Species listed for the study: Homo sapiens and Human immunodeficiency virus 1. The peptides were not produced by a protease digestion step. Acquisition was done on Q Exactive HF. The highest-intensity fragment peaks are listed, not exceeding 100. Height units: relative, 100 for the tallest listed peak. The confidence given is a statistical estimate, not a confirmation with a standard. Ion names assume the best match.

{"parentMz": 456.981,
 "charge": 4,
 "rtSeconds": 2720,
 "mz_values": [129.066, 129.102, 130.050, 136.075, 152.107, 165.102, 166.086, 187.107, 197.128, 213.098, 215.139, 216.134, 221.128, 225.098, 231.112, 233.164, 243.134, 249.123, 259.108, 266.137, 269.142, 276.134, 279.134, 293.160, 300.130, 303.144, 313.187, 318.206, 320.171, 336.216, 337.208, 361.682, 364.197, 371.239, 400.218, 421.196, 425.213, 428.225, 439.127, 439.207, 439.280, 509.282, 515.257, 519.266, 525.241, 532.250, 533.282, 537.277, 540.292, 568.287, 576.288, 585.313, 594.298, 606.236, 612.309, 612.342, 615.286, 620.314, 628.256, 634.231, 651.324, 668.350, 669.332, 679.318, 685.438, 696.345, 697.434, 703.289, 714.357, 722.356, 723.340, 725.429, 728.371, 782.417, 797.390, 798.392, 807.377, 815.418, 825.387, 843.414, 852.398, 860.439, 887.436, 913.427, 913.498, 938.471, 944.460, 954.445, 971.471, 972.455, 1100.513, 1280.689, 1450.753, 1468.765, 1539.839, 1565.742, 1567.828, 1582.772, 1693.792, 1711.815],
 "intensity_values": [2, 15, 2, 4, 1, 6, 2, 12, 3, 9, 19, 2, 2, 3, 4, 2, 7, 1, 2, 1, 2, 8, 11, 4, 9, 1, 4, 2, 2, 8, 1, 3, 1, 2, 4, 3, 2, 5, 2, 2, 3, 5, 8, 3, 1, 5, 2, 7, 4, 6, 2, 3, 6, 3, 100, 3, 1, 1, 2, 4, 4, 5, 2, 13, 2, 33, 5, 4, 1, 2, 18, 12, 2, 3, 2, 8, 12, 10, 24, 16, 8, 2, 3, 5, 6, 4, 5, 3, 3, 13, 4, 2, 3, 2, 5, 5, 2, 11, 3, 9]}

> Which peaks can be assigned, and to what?
213.098 (y2+ +HG), 300.130 (y3+ +S), 428.225 (y4+ +K), 515.257 (y5+ +S), 612.309 (y6+ +P), 887.436 (y8+ +FQ), 1582.772 (y13+), 1711.815 (y14+ +E), 243.134 (b2+ +LE), 938.471 (b7+), 594.298 (y6-H2O+), 722.356 (y7-H2O+), 723.340 (y7-NH3+), 361.682 (y7-H2O++), 1565.742 (y13-NH3+), 1693.792 (y14-H2O+), 798.392 (b13-NH3++), 215.139 (a2+), 313.187 (int PSK), 400.218 (int PSKS), 533.282 (int RTFQ), 537.277 (int PSKSH), 568.287 (int YRTF), 136.075 (imm Y)

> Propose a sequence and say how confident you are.
1) LEYRTFQFQPSKSHG	almost certain, 99%

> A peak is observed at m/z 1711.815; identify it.
Ion: y14+. m/z: 1711.815. Corresponds to the last 14 residues (EYRTFQFQPSKSHG), charge 1+.

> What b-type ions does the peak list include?
b2 and b7.